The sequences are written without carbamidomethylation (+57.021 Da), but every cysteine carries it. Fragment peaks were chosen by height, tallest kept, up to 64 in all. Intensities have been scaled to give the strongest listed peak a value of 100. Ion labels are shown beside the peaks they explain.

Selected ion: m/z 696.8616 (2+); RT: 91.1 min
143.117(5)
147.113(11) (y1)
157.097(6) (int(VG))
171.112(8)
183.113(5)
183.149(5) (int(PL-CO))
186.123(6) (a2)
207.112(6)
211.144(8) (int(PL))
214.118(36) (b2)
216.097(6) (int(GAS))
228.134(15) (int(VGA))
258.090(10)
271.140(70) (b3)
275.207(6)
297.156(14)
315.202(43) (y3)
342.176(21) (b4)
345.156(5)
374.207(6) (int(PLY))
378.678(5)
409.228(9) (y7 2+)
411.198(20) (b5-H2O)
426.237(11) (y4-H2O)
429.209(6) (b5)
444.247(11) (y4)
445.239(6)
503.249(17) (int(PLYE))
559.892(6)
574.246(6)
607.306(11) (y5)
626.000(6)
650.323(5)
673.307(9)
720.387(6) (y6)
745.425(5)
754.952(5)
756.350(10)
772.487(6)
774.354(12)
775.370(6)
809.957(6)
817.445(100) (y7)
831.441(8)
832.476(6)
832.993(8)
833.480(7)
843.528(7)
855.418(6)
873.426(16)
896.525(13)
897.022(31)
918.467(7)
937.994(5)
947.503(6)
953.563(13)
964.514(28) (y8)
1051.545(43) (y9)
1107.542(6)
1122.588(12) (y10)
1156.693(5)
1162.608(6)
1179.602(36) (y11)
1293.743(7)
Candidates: {"[Carbamyl]-AVGASFPLYEPAK": "99%"}
Modifications: carbamylation on the N-terminus
Molecular formula: C65H97N15O19
Calculated mass: 1391.7085 Da
Protein's organism: Homo sapiens
Observed mass: 1391.709 Da

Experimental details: Taxon: Homo sapiens. Proteolysis was carried out with trypsin. Spectra were acquired by HCD fragmentation.